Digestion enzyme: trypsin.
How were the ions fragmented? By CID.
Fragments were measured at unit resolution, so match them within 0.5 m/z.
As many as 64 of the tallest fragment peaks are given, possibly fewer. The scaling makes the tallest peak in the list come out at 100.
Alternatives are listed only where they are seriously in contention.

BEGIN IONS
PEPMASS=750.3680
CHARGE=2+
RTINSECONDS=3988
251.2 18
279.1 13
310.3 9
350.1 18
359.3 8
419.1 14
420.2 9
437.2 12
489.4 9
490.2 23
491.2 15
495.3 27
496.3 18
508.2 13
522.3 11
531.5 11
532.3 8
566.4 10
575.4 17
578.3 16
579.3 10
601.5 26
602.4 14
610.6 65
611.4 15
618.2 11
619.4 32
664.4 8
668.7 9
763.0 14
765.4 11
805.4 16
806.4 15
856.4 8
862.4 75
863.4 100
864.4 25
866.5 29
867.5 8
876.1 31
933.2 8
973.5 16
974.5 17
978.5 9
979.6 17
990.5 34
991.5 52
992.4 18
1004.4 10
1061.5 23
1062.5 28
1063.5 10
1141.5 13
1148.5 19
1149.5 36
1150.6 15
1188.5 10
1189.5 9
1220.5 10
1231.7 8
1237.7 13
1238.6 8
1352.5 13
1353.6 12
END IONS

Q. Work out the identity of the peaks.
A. y3 (359.3), y4 (522.3), y6 (765.4), y7 (866.5), y8 (979.6), y10 (1237.7), y10 2+ (619.4), b8 (978.5), b9 (1141.5), y8 2+ or b8 2+ (490.2), b10-H2O or y10-NH3 (1220.5), y7 isotope (867.5)

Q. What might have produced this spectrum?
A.
1. YVEELTSRYPDK [0.90]

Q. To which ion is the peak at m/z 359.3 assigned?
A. The peak at m/z 359.3 is assigned to y3, which represents the last 3 residues (PDK), charge 1+.

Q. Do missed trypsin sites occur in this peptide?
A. 1 skipped, after R8.